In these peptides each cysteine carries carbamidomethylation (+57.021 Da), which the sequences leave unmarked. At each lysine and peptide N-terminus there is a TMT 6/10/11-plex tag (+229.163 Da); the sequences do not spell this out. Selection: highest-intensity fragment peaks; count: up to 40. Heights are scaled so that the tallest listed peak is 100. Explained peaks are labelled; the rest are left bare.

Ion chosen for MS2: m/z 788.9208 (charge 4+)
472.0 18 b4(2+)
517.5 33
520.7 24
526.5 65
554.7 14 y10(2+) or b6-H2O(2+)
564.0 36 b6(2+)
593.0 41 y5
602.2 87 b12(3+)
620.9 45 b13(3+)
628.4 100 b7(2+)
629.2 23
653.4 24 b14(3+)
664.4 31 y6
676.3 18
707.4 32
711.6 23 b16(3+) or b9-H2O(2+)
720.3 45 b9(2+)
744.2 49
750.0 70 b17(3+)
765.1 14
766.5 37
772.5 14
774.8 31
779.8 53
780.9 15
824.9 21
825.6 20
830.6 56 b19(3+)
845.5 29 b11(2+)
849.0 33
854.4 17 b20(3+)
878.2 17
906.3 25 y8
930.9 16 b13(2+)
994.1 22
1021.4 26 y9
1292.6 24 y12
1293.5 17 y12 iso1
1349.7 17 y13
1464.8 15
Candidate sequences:
- EKPELAEPSHLNGPSSDLEAAFLSR (prob. 99%)
Mods: only the fixed ones
Calculated mass: 3151.6555 Da
Backbone bonds with an ion: 12 of 24
From protein: Serine/threonine-protein kinase WNK1 (Wnk1, P83741)
Measured neutral mass: 3151.654 Da
Residues the ladder does not order: E1-E4, L5-A6, P8-S9, H10-L11, L18-E19, A21-R25

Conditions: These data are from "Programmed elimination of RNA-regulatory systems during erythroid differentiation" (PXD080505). The study's record names Homo sapiens and Mus musculus. Experimental condition: material: sorted blood reticulocytes; method: TMT multiplexed, SPS-MS3 with FAIMS; fraction: BPRP fraction 01. Enzyme: trypsin. Tandem mass spectra were obtained by CID. Expect fragment mass errors of up to 0.5 m/z.